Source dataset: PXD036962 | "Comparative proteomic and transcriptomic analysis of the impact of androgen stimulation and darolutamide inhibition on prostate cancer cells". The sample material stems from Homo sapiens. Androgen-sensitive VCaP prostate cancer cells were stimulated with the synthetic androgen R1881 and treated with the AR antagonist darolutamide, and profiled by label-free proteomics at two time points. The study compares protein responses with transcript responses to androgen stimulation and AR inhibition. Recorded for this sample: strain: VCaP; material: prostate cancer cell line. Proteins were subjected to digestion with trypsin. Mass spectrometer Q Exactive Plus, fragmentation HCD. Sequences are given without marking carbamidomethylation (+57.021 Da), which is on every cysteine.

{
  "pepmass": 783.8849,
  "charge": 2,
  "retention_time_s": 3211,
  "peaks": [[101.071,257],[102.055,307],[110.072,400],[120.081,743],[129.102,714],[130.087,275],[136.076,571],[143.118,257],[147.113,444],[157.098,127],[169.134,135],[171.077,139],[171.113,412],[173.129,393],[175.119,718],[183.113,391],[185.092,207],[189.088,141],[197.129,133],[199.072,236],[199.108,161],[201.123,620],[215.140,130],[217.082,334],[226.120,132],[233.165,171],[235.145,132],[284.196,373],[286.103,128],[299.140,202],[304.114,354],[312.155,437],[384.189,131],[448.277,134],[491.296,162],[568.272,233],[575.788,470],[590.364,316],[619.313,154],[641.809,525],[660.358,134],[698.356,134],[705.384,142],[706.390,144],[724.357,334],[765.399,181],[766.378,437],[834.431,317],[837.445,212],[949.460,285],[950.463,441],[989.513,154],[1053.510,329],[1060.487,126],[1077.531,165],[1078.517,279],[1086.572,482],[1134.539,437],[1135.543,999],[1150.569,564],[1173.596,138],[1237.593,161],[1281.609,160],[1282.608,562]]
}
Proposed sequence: ISESPSEIM(+15.99)ESLTK - 0.99
PTMs: oxidation on M9; Chemical formula: C65H111N15O27S; Monoisotopic mass: 1565.7495 Da; Precursor error: +3.7 ppm; Cleavages seen: 8 of 13; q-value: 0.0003; Source protein: E3 ubiquitin-protein ligase HUWE1 (HUWE1, Q7Z6Z7); Residues: 232-245; Taxon: Homo sapiens
Ions assigned:
- 102.055: imm E
- 129.102: y1-H2O
- 130.087: y1-NH3
- 147.113: y1
- 173.129: a2
- 183.113: b2-H2O
- 201.123: b2
- 286.103: internal SES-H2O
- 304.114: internal SES
- 312.155: b3-H2O
- 448.277: y4
- 575.788: y10^2+
- 660.358: y6-CH4SO
- 724.357: y6
- 837.445: y7
- 949.460: y8-NH3
- 989.513: y9-CH4SO
- 1053.510: y9
- 1086.572: y10-CH4SO
- 1150.569: y10
- 1173.596: y11-CH4SO
- 1237.593: y11